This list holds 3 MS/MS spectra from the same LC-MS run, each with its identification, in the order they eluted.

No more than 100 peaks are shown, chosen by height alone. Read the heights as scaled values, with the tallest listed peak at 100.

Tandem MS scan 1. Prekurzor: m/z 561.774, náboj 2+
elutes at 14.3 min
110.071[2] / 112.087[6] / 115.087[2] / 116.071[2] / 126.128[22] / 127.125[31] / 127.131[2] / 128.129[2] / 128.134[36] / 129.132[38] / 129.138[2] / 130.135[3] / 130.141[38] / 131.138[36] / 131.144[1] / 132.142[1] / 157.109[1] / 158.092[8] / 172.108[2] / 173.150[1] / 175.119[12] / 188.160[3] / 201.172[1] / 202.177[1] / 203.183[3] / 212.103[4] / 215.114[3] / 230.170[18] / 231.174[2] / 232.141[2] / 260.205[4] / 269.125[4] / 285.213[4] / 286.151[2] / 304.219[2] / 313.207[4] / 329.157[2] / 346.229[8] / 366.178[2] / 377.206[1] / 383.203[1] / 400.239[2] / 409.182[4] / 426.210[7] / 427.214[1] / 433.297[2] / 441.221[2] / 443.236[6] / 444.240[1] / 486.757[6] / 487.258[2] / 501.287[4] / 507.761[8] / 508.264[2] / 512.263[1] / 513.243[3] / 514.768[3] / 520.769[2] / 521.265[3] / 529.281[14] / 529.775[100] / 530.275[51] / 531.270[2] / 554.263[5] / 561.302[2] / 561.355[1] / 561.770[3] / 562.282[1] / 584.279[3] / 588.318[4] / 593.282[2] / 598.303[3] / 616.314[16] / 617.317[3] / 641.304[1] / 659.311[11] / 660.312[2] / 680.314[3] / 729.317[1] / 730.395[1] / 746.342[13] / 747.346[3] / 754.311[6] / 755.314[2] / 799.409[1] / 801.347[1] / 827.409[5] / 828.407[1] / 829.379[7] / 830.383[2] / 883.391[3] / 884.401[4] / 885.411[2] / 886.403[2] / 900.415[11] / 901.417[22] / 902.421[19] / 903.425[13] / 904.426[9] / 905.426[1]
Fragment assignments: 175.119: y1 +R; 232.141: y2 +G; 443.236: y4 +PN; 659.311: y6 +ES; 746.342: y7 +S; 377.206: b1 +[+229.1629]-M[+15.9949]; 593.282: b3 +SE; 680.314: b4 +S; 157.109: y1-H2O; 158.092: y1-NH3; 215.114: y2-NH3; 329.157: y3-NH3; 426.210: y4-NH3; 512.263: y5-H2O; 513.243: y5-NH3; 641.304: y6-H2O; 729.317: y7-NH3; 400.239: b2-CH4SO; 529.281: b3-CH4SO; 616.314: b4-CH4SO; 827.409: b6-CH4SO; 529.775: parent-CH4SO^2; 112.087: immonium R-NH3; 230.170: tag ion; 126.128: reporter ion; 127.125: reporter ion; 127.131: reporter ion; 128.129: reporter ion; 128.134: reporter ion; 129.132: reporter ion; 129.138: reporter ion; 130.135: reporter ion; 130.141: reporter ion; 131.138: reporter ion; 131.144: reporter ion; 132.142: reporter ion+i; 231.174: tag ion+i; 427.214: y4-NH3+i; 444.240: y4+i; 530.275: parent-CH4SO^2+i; 617.317: b4-CH4SO+i; 660.312: y6+i; 747.346: y7+i; 828.407: b6-CH4SO+i
Candidate: [+229.1629]-M[+15.9949]SESPNGR
Estimated probability: 99%
Theoretical neutral mass: 1121.5338 Da; Explained intensity: 70%; Taxon: Homo sapiens

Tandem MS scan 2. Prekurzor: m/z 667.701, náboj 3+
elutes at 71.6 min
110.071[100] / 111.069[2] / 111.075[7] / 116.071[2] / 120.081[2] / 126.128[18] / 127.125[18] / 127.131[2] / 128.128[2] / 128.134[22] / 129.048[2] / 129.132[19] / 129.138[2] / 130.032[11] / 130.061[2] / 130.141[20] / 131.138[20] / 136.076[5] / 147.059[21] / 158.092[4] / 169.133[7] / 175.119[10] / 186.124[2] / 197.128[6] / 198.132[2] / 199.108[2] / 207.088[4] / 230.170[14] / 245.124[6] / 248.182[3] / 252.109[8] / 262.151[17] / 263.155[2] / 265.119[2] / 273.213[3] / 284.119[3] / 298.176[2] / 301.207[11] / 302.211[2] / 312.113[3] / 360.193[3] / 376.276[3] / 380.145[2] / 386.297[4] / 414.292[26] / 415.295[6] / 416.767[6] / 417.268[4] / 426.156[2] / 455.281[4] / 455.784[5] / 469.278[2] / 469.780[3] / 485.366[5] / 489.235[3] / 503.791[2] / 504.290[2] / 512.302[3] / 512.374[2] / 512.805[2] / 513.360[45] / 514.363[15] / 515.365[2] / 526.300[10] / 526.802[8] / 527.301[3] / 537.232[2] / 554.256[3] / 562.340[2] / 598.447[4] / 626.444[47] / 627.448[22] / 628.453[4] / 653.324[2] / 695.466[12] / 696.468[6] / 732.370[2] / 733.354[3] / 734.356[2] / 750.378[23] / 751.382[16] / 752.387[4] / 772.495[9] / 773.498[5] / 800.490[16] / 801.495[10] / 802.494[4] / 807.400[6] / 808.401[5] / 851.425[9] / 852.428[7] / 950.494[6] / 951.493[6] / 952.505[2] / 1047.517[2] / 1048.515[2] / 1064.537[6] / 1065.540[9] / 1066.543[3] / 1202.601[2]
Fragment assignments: 175.119: y1 +R; 262.151: y2 +S; 554.256: y4 +YE; 653.324: y5 +V; 750.378: y6 +P; 851.425: y7 +T; 950.494: y8 +V; 1064.537: y9 +N; 301.207: b1 +[+229.1629]-A; 414.292: b2 +I; 513.360: b3 +V; 626.444: b4 +L; 800.490: b5 +C[+71.0371]; 469.278: b6^2 +H; 526.300: b7^2 +N; 158.092: y1-NH3; 245.124: y2-NH3; 537.232: y4-NH3; 732.370: y6-H2O; 733.354: y6-NH3; 1047.517: y9-NH3; 273.213: a1; 386.297: a2; 485.366: a3; 598.447: a4; 772.495: a5; 169.133: int(PV-CO); 197.128: int(PV); 199.108: int(TP); 252.109: int(HN); 284.119: int(C[+71.0371]H-CO); 298.176: int(VTP); 312.113: int(C[+71.0371]H); 360.193: int(PVY); 380.145: int(YES); 426.156: int(C[+71.0371]HN); 489.235: int(PVYE); 110.071: immonium H; 136.076: immonium Y; 230.170: tag ion; 126.128: reporter ion; 127.125: reporter ion; 127.131: reporter ion; 128.128: reporter ion; 128.134: reporter ion; 129.132: reporter ion; 129.138: reporter ion; 130.141: reporter ion; 131.138: reporter ion; 111.075: immonium H+i; 198.132: int(PV)+i; 263.155: y2+i; 302.211: b1+i; 415.295: b2+i; 514.363: b3+i; 515.365: b3+2i; 526.802: b7^2+i; 527.301: b7^2+2i; 627.448: b4+i; 628.453: b4+2i; 734.356: y6-NH3+i; 751.382: y6+i; 752.387: y6+2i; 773.498: a5+i; 801.495: b5+i; 802.494: b5+2i; 852.428: y7+i; 951.493: y8+i; 952.505: y8+2i; 1048.515: y9-NH3+i
Candidate: [+229.1629]-AIVLC[+71.0371]HNVTPVYESR
Estimated probability: 90%
Taxon: Homo sapiens

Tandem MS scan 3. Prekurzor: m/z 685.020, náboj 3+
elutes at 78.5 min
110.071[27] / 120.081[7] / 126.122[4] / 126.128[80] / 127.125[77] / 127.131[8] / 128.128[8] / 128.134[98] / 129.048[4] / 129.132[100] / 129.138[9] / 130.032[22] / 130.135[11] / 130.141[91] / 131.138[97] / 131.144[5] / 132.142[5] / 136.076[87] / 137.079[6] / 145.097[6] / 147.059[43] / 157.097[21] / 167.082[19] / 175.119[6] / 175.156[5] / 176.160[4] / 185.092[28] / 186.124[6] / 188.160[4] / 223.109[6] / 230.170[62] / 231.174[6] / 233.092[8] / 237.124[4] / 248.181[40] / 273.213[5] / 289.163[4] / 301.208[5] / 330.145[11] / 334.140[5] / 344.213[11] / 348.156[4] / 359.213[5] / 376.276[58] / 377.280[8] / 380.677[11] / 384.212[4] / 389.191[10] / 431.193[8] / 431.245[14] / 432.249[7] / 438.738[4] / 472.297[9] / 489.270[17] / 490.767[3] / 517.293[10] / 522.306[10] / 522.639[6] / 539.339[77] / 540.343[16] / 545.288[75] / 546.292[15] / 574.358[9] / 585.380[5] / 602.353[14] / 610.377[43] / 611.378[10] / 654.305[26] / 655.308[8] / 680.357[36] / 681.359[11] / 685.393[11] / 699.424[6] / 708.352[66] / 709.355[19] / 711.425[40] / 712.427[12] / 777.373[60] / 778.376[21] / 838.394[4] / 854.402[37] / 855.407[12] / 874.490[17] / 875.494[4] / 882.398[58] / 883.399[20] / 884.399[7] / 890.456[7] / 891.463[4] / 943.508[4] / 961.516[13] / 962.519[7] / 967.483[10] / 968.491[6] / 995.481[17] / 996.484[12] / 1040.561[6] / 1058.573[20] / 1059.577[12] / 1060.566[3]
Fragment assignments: 376.276: y1 +K[+229.1629]; 539.339: y2 +Y; 610.377: y3 +A; 711.425: y4 +T; 874.490: y5 +Y; 961.516: y6 +S; 1058.573: y7 +P; 344.213: b1 +[+229.1629]-N; 431.245: b2 +S; 545.288: b3 +N; 708.352: b4 +Y; 882.398: b5 +C[+71.0371]; 995.481: b6 +L; 943.508: y6-H2O; 1040.561: y7-H2O; 517.293: a3; 680.357: a4; 854.402: a5; 967.483: a6; 157.097: int(PS-CO); 167.082: int(PS-H2O); 185.092: int(PS); 330.145: int(PSY-H2O); 348.156: int(PSY); 136.076: immonium Y; 230.170: tag ion; 126.122: reporter ion; 126.128: reporter ion; 127.125: reporter ion; 127.131: reporter ion; 128.128: reporter ion; 128.134: reporter ion; 129.132: reporter ion; 129.138: reporter ion; 130.135: reporter ion; 130.141: reporter ion; 131.138: reporter ion; 131.144: reporter ion; 132.142: reporter ion+i; 137.079: immonium Y+i; 231.174: tag ion+i; 377.280: y1+i; 432.249: b2+i; 540.343: y2+i; 546.292: b3+i; 611.378: y3+i; 681.359: a4+i; 709.355: b4+i; 712.427: y4+i; 855.407: a5+i; 875.494: y5+i; 883.399: b5+i; 884.399: b5+2i; 962.519: y6+i; 968.491: a6+i; 996.484: b6+i; 1059.577: y7+i
Candidate: [+229.1629]-NSNYC[+71.0371]LPSYTAYK[+229.1629]
Estimated probability: 90%
Taxon: Homo sapiens

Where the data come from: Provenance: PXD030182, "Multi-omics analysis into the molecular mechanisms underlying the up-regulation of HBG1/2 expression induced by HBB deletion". Sample source (organism): Homo sapiens. Conditions of this sample: strain: HUDEP2; material: cells; mixed conditions: wild type and HBB knockout. Cleaved with trypsin. Spectra from LTQ Orbitrap, fragmentation method HCD.